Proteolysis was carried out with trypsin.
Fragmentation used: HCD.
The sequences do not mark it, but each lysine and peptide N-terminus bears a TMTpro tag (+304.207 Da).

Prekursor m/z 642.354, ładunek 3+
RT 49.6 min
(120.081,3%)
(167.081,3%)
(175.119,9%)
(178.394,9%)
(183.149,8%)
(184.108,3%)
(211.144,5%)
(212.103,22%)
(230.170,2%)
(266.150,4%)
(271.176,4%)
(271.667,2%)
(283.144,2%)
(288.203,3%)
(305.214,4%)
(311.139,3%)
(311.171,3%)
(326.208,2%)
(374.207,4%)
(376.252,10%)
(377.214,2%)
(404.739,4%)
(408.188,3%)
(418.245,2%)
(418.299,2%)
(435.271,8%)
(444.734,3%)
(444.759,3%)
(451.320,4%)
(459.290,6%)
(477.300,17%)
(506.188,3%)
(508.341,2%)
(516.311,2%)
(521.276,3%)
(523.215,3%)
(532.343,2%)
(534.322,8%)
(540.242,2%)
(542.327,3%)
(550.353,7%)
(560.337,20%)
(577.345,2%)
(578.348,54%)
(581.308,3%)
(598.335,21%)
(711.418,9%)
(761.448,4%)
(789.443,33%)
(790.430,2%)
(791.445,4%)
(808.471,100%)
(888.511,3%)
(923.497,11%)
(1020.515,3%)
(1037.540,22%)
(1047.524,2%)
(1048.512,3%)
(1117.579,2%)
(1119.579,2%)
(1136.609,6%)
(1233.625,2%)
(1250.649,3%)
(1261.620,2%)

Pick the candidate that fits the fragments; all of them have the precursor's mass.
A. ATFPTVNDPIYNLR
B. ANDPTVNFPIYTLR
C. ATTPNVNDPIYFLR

ATTPNVNDPIYFLR, option C. Matched b and y ions: 4 for A, 3 for B and 17 for C.

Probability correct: 99%
Fragment matches: {"120.08": "imm F", "175.12": "y1", "183.15": "internal-PI-CO", "184.11": "internal-PN-CO", "211.14": "internal-PI", "212.10": "internal-PN", "271.18": "y2-NH3", "283.14": "internal-YF-CO", "288.20": "y2", "305.21": "tag ion", "311.14": "internal-YF", "311.17": "internal-PNV", "374.21": "internal-PIY", "376.25": "b1", "404.74": "y6²⁺", "418.25": "y3-NH3", "435.27": "y3", "459.29": "b2-H2O", "477.30": "b2", "521.28": "internal-PIYF", "540.24": "internal-PNVND", "550.35": "a3", "560.34": "b3-H2O", "578.35": "b3", "581.31": "y4-NH3", "598.34": "y4", "711.42": "y5", "761.45": "a5", "789.44": "b5", "791.45": "y6-NH3", "808.47": "y6", "888.51": "b6", "923.50": "y7", "1020.52": "y8-NH3", "1037.54": "y8", "1117.58": "b8", "1119.58": "y9-NH3", "1136.61": "y9", "1233.63": "y10-NH3", "1250.65": "y10"}